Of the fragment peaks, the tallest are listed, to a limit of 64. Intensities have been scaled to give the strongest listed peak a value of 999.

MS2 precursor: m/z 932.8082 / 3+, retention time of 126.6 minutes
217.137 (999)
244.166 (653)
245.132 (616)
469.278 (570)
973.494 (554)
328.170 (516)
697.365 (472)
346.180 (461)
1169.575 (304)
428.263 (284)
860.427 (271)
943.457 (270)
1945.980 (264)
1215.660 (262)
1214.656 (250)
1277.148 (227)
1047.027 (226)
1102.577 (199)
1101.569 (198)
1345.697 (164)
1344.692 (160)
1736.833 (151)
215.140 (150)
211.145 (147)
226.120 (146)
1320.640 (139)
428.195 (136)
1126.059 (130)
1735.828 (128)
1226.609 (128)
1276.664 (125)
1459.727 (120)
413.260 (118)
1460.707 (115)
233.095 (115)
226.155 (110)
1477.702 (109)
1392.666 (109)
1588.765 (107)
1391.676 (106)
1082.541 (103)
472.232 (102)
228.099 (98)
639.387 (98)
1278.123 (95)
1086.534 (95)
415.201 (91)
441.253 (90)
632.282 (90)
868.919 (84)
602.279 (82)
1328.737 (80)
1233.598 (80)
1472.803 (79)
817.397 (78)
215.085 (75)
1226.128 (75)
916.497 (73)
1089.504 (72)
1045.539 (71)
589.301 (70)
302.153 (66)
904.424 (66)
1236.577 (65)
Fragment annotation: 244.166 y2 +PK | 469.278 y4 +PQ | 639.387 y6 +GL | 916.497 y8 +NY | 1045.539 y9 +E | 1344.692 y12 +GNK | 1459.727 y13 +D | 1588.765 y14 +E | 1735.828 y15 +F | 1945.980 y17 +PI | 973.494 y17 2+ | 1047.027 y18 2+ +F | 1082.541 y19 2+ +A | 1126.059 y20 2+ +S | 1169.575 y21 2+ +S | 1226.128 y22 2+ +L | 245.132 b2 +IM | 346.180 b3 +T | 226.155 y2-H2O | 328.170 b3-H2O | 441.253 b4-H2O | 217.137 a2 | 211.145 PI internal | 215.085 MT-H2O internal | 215.140 TL internal | 226.120 PQ internal | 233.095 MT internal | 1345.697 y12 isotope | 1736.833 y15 isotope
Peptide: IMTLSSAFPIFEDGNKENYGLPQPK
Confidence: 99%
Other possibilities: nothing close
Modifications: none | Formula: C127H194N30O39S | Calculated monoisotopic mass: 2795.3840 Da | Share of listed intensity explained: 60% | Bond coverage: 16 of 24 | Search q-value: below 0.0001 | Organism: Mus musculus | Precursor neutral mass: 2795.403 Da

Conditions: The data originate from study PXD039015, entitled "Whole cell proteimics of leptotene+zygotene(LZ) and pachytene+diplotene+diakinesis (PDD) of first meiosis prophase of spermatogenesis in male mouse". This one is from Mus musculus. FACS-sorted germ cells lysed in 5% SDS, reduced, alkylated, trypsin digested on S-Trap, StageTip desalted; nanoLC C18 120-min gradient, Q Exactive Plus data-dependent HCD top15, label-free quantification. Digestion protease: trypsin. The mass spectrometer used was Q Exactive Plus, with HCD as the fragmentation method.